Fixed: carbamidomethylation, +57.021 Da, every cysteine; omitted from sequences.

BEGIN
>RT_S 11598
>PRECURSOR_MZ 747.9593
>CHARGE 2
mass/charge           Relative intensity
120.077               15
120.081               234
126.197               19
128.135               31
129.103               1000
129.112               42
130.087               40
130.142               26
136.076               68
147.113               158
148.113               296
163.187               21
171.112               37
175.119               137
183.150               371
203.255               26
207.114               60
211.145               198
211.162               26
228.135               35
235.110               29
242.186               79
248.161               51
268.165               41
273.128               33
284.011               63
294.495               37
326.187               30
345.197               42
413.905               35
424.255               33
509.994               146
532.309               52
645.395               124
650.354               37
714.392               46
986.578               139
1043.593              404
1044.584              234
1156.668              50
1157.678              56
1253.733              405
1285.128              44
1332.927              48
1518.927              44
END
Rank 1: IKPLGPMLLNGLTK
Confidence: very high
Chemical formula: C69H123N17O17S; Theoretical neutral mass: 1493.9004 Da; Mass error: +2.5 ppm; Share of listed intensity explained: 51%; Organism: Homo sapiens; Precursor neutral mass: 1493.904 Da
Labelled peaks:
129.10 → y1-H2O
1253.73 → y12
1043.59 → y10
147.11 → y1
986.58 → y9
645.40 → y6
242.19 → b2
1157.68 → y11 isotope
532.31 → y5
248.16 → y2
1156.67 → y11
268.17 → internal PLG
130.09 → y1-NH3

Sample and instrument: Origin (species): Homo sapiens. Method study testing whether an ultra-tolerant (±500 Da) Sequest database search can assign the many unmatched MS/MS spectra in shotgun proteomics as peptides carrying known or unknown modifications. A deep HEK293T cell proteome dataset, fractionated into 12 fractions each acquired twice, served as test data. Experimental condition: strain: HEK293T; material: cells; method: Q Exactive, data-dependent MS/MS. The proteins were cleaved with trypsin. How were the ions fragmented? By HCD.